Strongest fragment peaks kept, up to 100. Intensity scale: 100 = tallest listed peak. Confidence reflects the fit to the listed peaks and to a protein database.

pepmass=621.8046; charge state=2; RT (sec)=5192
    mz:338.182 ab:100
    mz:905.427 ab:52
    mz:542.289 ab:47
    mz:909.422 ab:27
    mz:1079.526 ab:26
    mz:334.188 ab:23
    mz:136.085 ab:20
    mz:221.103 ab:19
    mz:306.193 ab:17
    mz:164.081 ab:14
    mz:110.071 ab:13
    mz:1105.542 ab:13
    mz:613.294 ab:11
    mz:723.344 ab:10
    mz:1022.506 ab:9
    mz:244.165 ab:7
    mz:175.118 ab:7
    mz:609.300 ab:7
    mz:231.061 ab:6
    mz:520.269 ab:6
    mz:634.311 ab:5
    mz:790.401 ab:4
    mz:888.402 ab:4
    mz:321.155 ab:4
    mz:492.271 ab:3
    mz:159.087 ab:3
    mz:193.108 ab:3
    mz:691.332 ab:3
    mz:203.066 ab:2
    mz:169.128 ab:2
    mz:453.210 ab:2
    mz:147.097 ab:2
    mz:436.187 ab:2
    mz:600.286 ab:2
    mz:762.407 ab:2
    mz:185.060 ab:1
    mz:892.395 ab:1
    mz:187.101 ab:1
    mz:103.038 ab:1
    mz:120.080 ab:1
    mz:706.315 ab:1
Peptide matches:
#1 [Delta:H(2)C(2)]-HGIWNGVDYR (prob. 0.85)
PTMs: an acetaldehyde adduct on the N-terminus
Calculated monoisotopic mass: 1241.5942 Da
Error: +0.4 ppm
Bond coverage: 9 of 9
Taxon: Heligmosomoides polygyrus
Observed mass: 1241.595 Da
Stretches of unproven order: none
Matched peaks:
175.118 → y1
338.182 → y2
453.210 → y3
609.300 → y5
723.344 → y6
909.422 → y7
1022.506 → y8
1079.526 → y9
164.081 → b1
221.103 → b2
334.188 → b3
520.269 → b4
634.311 → b5
691.332 → b6
790.401 → b7
905.427 → b8
321.155 → y2-NH3
436.187 → y3-NH3
706.315 → y6-NH3
892.395 → y7-NH3
888.402 → b8-NH3
136.085 → a1
193.108 → a2
306.193 → a3
492.271 → a4
762.407 → a7
613.294 → parent-NH3 2+
110.071 → Imm-H

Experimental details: The analysed material came from Heligmosomoides polygyrus bakeri. L4 larvae collected 6 days post infection, cultured in vitro by sex; excretory-secretory proteins trypsin digested; LC-MS/MS on LTQ Orbitrap Elite (HCD); Mascot search against NCBInr Nematoda. Sample conditions: material: excretory-secretory products; time: L4 stage (6 days post infection). Proteins were cut into peptides with trypsin. Spectra from LTQ Orbitrap Elite.